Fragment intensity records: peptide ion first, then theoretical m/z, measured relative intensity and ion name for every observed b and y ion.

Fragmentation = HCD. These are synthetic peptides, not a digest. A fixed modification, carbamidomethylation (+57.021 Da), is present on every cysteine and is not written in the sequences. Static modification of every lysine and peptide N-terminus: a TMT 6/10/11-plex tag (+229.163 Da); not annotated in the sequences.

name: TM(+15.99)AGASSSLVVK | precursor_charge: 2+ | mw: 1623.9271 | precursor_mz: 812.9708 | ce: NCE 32
- 1249.666 | 150 (b11)
- 1150.598 | 180 (b10)
- 1147.688 | 130 (y10)
- 1076.651 | 230 (y9)
- 1051.529 | 90 (b9)
- 1019.630 | 80 (y8)
- 948.593 | 210 (y7)
- 938.445 | 70 (b8)
- 861.561 | 200 (y6)
- 851.413 | 50 (b7)
- 774.529 | 160 (y5)
- 764.381 | 70 (b6)
- 687.497 | 90 (y4)
- 677.349 | 90 (b5)
- 606.312 | 60 (b4)
- 574.413 | 270 (y3)
- 549.290 | 110 (b3)
- 478.253 | 130 (b2)
- 475.344 | 609 (y2)
- 376.276 | 999 (y1)
- 331.218 | 360 (b1)
//

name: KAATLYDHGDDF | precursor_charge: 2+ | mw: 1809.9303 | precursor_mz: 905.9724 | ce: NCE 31
- 1221.724 | 460 (b7)
- 1106.697 | 130 (b6)
- 981.395 | 40 (y8)
- 943.634 | 130 (b5)
- 868.311 | 80 (y7)
- 830.550 | 60 (b4)
- 823.433 | 789 (b11^2+)
- 765.919 | 579 (b10^2+)
- 729.502 | 60 (b3)
- 708.406 | 240 (b9^2+)
- 705.247 | 100 (y6)
- 679.895 | 420 (b8^2+)
- 658.465 | 50 (b2)
- 611.366 | 999 (b7^2+)
- 590.221 | 350 (y5)
- 587.428 | 70 (b1)
- 553.852 | 50 (b6^2+)
//

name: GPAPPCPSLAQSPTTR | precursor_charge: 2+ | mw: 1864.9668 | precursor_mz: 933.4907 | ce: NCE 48
- 1314.647 | 10 (y12)
- 1057.564 | 70 (y10)
- 993.503 | 10 (b8)
- 960.511 | 10 (y9)
- 873.479 | 20 (y8)
- 809.418 | 70 (b6)
- 760.395 | 50 (y7)
- 689.358 | 30 (y6)
- 561.299 | 60 (y5)
- 552.334 | 40 (b4)
- 474.267 | 150 (y4)
- 455.282 | 639 (b3)
- 384.244 | 320 (b2)
- 377.214 | 10 (y3)
- 287.192 | 999 (b1)
- 276.167 | 70 (y2)
- 175.119 | 270 (y1)
//

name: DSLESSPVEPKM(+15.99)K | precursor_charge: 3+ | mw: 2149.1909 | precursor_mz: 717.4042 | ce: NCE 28
- 1173.584 | 290 (b9)
- 1044.541 | 90 (b8)
- 977.622 | 120 (y4)
- 859.992 | 50 (y11^2+)
- 848.420 | 250 (b6)
- 814.451 | 80 (b11^2+)
- 803.450 | 70 (y10^2+)
- 761.388 | 90 (b5)
- 738.928 | 190 (y9^2+)
- 674.356 | 170 (b4)
- 651.896 | 220 (y7^2+)
- 553.836 | 240 (y5^2+)
- 545.313 | 120 (b3)
- 523.311 | 40 (y2)
- 489.315 | 999 (y4^2+)
- 432.229 | 60 (b2)
- 376.276 | 60 (y1)
- 345.197 | 150 (b1)
//

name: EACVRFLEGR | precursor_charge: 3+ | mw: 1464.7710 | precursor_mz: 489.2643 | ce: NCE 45
- 1107.573 | 10 (y9)
- 689.349 | 130 (b4)
- 646.337 | 40 (b9^2+)
- 621.336 | 440 (y5)
- 617.826 | 20 (b8^2+)
- 590.281 | 639 (b3)
- 554.290 | 90 (y9^2+)
- 553.305 | 40 (b7^2+)
- 518.771 | 20 (y8^2+)
- 496.763 | 70 (b6^2+)
- 474.267 | 280 (y4)
- 438.756 | 40 (y7^2+)
- 430.250 | 669 (b2)
- 423.229 | 320 (b5^2+)
- 389.222 | 20 (y6^2+)
- 361.183 | 230 (y3)
- 359.213 | 589 (b1)
- 232.140 | 999 (y2)
- 175.119 | 529 (y1)
//

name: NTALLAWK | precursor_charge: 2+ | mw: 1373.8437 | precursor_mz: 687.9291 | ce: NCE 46
- 930.597 | 20 (y6)
- 859.560 | 30 (y5)
- 813.503 | 80 (b6)
- 746.476 | 90 (y4)
- 742.466 | 250 (b5)
- 633.392 | 190 (y3)
- 629.382 | 709 (b4)
- 562.355 | 260 (y2)
- 516.298 | 999 (b3)
- 445.261 | 639 (b2)
- 376.276 | 400 (y1)
- 344.213 | 519 (b1)
//